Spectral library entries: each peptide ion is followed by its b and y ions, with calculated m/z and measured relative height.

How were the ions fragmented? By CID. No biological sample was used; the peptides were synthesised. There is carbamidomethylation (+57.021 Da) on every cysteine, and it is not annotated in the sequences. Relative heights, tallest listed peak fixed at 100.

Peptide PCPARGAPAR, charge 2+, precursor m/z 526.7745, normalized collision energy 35
175.119|24 "y1"
246.156|11 "y2"
258.091|54 "b2"
343.209|20 "y3"
355.143|6 "b3"
355.674|10 "b7++"
398.233|100 "y8++"
404.200|1 "b8++"
414.246|9 "y4"
426.181|5 "b4"
439.719|9 "b9++"
471.267|41 "y5"
478.248|15 "y9++"
582.282|13 "b5"
639.303|20 "b6"
710.340|12 "b7"
795.458|21 "y8"
807.393|5 "b8"
878.430|61 "b9"

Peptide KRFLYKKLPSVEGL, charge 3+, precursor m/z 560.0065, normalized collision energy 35
189.123|6 "y2"
318.166|2 "y3"
354.713|1 "b5++"
418.761|5 "b6++"
482.808|11 "b7++"
485.800|6 "y9++"
504.266|4 "y5"
539.350|14 "b8++"
545.356|6 "b4"
587.877|4 "b9++"
601.319|9 "y6"
623.874|2 "y11++"
631.393|4 "b10++"
680.927|63 "b11++"
697.408|2 "y12++"
708.419|4 "b5"
714.403|3 "y7"
745.448|100 "b12++"
773.959|39 "b13++"
775.459|13 "y13++"
836.514|3 "b6"
842.498|3 "y8"
964.609|11 "b7"
1077.693|1 "b8"

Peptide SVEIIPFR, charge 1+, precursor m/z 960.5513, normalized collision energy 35
316.150|10 "b3"
419.240|27 "y3"
429.234|20 "b4"
532.324|9 "y4"
542.318|4 "b5"
645.408|100 "y5"
774.451|3 "y6"
873.519|4 "y7"

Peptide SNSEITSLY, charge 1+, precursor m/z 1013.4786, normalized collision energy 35
418.157|2 "b4"
483.245|4 "y4"
531.241|7 "b5"
596.329|7 "y5"
632.289|7 "b6"
719.321|20 "b7"
812.404|2 "y7"
832.405|100 "b8"

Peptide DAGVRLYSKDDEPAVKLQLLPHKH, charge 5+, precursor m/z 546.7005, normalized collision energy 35
156.077|4 "y1"
187.071|4 "b2"
244.093|4 "b3"
259.645|9 "y4++"
284.172|6 "y2"
343.161|4 "b4"
371.901|2 "y9+++"
421.231|6 "y3"
431.725|4 "b8++"
460.954|74 "y12+++"
482.900|26 "b13+++"
493.301|11 "y8++"
495.772|4 "b9++"
499.262|6 "b5"
503.968|4 "y13+++"
518.283|100 "y4"
539.602|4 "b15+++"
553.285|4 "b10++"
557.348|6 "y9++"
580.653|8 "y15+++"
582.300|8 "b16+++"
606.882|8 "y10++"
610.799|17 "b11++"
612.346|11 "b6"
619.995|9 "b17+++"
623.351|6 "y16+++"
631.367|4 "y5"
642.401|6 "y11++"
652.362|11 "y17+++"
662.681|19 "b18+++"
675.320|45 "b12++"
690.927|34 "y12++"
700.376|45 "b19+++"
706.716|4 "y18+++"
723.847|2 "b13++"
738.071|11 "b20+++"
744.452|4 "y6"
755.449|4 "y13++"
759.365|13 "b14++"
775.410|11 "b7"
808.899|83 "b15++"
816.108|8 "b22+++"
862.442|6 "b8"
872.947|6 "b16++"
929.489|11 "b17++"
985.594|6 "y8"

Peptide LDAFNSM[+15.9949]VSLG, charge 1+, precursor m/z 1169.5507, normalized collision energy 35
447.224|2 "b4"
522.259|2 "y5"
561.267|3 "b5"
609.291|5 "y6"
648.299|7 "b6"
723.334|4 "y7"
795.334|17 "b7"
870.403|6 "y8"
894.403|51 "b8"
941.440|7 "y9"
981.435|31 "b9"
1056.467|6 "y10"
1094.519|100 "b10"

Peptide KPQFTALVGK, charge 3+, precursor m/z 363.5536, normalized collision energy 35
147.113|28 "y1"
152.105|4 "y3++"
204.134|30 "y2"
208.647|41 "y4++"
226.155|13 "b2"
244.166|20 "y5++"
251.145|4 "b4++"
294.689|9 "y6++"
301.668|35 "b5++"
303.203|76 "y3"
337.187|37 "b6++"
354.214|67 "b3"
393.729|74 "b7++"
416.287|100 "y4"
432.253|35 "y8++"
443.263|52 "b8++"
471.774|15 "b9++"
480.779|15 "y9++"
487.324|65 "y5"
501.282|15 "b4"
588.372|9 "y6"
602.330|15 "b5"
673.367|43 "b6"
786.451|9 "b7"

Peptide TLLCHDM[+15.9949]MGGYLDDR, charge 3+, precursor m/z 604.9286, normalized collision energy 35
215.139|6 "b2"
290.146|6 "y2"
328.223|2 "b3"
341.164|3 "y5++"
405.173|8 "y3"
444.191|3 "b7++"
463.705|3 "y8++"
488.254|2 "b4"
509.711|5 "b8++"
518.257|15 "y4"
537.223|2 "y9++"
538.222|14 "b9++"
566.733|3 "b10++"
594.737|1 "y10++"
648.265|9 "b11++"
663.266|5 "y11++"
681.320|5 "y5"
704.807|4 "b12++"
738.342|10 "y6"
740.340|2 "b6"
743.281|16 "y12++"
762.320|8 "b13++"
795.363|12 "y7"
799.823|100 "y13++"
856.365|2 "y14++"
887.375|2 "b7"
926.404|3 "y8"
1018.415|1 "b8"
1132.458|2 "b10"

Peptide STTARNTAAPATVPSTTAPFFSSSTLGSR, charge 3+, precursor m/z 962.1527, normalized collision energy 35
319.172|3 "y3"
432.257|2 "y4"
521.767|2 "b11++"
533.304|3 "y5"
572.291|7 "b12++"
593.299|13 "y11++"
620.336|5 "y6"
621.826|10 "b13++"
628.817|2 "y12++"
631.316|2 "b6"
670.352|3 "b14++"
679.341|3 "y13++"
707.368|7 "y7"
713.868|4 "b15++"
729.865|3 "y14++"
732.363|2 "b7"
773.381|2 "y15++"
794.400|10 "y8"
803.401|10 "b8"
814.916|7 "b17++"
821.907|100 "y16++"
850.434|34 "b18++"
871.441|7 "y17++"
874.438|40 "b9"
898.961|16 "b19++"
921.965|3 "y18++"
941.469|13 "y9"
1006.010|25 "y20++"
1041.529|4 "y21++"
1042.528|8 "b11"
1046.029|5 "b21++"
1077.047|2 "y22++"
1088.537|4 "y10"
1089.545|4 "b22++"
1127.571|4 "y23++"
1133.061|3 "b23++"
1143.575|5 "b12"
1176.577|3 "b24++"
1185.590|68 "y11"
1227.101|5 "b25++"
1242.644|56 "b13"
1256.627|15 "y12"
1283.643|6 "b26++"
1298.162|3 "y26++"
1312.154|3 "b27++"
1339.696|1 "b14"
1355.670|1 "b28++"
1357.675|6 "y13"
1458.722|2 "y14"
1545.754|1 "y15"
1628.824|2 "b17"
1642.807|34 "y16"
1699.861|5 "b18"

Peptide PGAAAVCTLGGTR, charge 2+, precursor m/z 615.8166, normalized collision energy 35
226.119|18 "b3"
276.167|3 "y2"
297.156|25 "b4"
333.188|7 "y3"
368.193|35 "b5"
382.690|1 "y7++"
390.210|26 "y4"
432.224|2 "y8++"
467.261|36 "b6"
503.294|16 "y5"
538.779|4 "y11++"
567.290|7 "y12++"
604.341|38 "y6"
627.292|5 "b7"
728.340|8 "b8"
764.372|100 "y7"
841.424|11 "b9"
863.440|75 "y8"
898.445|4 "b10"
934.477|55 "y9"
955.467|3 "b11"
1005.515|20 "y10"
1056.514|4 "b12"
1076.552|8 "y11"
1133.573|10 "y12"